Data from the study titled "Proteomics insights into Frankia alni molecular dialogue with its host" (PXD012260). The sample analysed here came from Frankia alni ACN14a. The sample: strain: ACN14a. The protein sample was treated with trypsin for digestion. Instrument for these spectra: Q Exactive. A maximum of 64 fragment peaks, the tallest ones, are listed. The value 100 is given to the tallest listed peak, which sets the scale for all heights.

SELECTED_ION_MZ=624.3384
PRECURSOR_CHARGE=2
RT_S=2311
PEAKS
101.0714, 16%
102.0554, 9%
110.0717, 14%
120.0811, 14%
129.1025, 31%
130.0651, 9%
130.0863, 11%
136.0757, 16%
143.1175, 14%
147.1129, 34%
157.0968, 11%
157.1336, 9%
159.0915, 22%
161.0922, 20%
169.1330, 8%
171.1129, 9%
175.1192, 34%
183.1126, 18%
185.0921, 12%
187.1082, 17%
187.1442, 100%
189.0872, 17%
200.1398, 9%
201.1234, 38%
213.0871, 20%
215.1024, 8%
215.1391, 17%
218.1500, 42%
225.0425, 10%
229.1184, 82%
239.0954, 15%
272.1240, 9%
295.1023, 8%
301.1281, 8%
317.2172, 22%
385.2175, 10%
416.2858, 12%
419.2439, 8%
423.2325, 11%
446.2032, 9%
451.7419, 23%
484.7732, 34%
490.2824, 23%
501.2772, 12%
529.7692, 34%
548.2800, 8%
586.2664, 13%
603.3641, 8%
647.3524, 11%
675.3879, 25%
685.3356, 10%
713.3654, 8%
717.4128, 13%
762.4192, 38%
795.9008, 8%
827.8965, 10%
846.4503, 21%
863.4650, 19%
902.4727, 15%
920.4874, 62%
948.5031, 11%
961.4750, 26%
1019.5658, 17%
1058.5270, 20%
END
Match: LDVGTSGAMVVAK
ID confidence: 99%
Lower-ranked matches: none found
Mass error: +2.5 ppm; Intensity explained: 40%; Backbone bonds with an ion: 9 of 12; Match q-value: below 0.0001; Measured neutral mass: 1246.662 Da; Stretches of unproven order: L1-D2, G7-M9
Assigned peaks: 129.1025 (y1-H2O), 130.0863 (y1-NH3), 147.1129 (y1), 200.1398 (y2-H2O), 201.1234 (a2), 218.1500 (y2), 229.1184 (b2), 272.1240 (int. DVG), 317.2172 (y3), 416.2858 (y4), 423.2325 (y9-H2O(2+)), 451.7419 (y10-H2O(2+)), 501.2772 (y11-H2O(2+)), 675.3879 (y7), 762.4192 (y8), 863.4650 (y9), 902.4727 (y10-H2O), 920.4874 (y10)